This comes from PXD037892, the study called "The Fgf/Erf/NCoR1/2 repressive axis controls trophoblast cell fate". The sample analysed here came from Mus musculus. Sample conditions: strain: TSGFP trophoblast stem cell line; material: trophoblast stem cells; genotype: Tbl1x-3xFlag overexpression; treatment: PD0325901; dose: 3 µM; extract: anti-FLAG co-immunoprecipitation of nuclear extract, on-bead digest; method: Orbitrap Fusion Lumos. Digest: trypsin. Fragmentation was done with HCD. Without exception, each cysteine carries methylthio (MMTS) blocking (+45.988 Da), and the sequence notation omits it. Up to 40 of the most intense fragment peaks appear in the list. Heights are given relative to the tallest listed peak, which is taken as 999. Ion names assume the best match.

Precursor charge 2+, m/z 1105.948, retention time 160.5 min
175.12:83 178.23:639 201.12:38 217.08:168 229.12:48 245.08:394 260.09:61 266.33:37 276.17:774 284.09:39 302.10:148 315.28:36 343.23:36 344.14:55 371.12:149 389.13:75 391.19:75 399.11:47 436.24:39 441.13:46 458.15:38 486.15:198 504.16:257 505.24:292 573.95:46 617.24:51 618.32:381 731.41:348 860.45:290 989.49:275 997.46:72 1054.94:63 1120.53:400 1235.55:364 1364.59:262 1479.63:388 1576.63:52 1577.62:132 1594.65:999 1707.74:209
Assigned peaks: 175.12 = y1, 276.17 = y2, 391.19 = y3, 505.24 = y4, 618.32 = y5, 731.41 = y6, 860.45 = y7, 989.49 = y8, 1120.53 = y9, 1235.55 = y10, 1364.59 = y11, 1479.63 = y12, 1594.65 = y13, 1707.74 = y14, 245.08 = b2, 302.10 = b3, 389.13 = b4, 504.16 = b5, 617.24 = b6, 1576.63 = y13-H2O, 1577.62 = y13-NH3, 284.09 = b3-H2O, 371.12 = b4-H2O, 486.15 = b5-H2O, 217.08 = a2, 201.12 = DI-CO internal, 229.12 = DI internal, 260.09 = GSD internal, 344.14 = DID internal
Best hit: DEGSDIDDEDMEELLNDTR, very strong, 99%
Modifications: none; Elemental formula: C86H135N23O43S; Backbone bonds with an ion: 17 of 18; Protein: ATP-dependent RNA helicase DDX55 (Ddx55, Q6ZPL9); Protein's organism: Mus musculus; Observed mass: 2209.881 Da; Residues the ladder does not order: D1-E2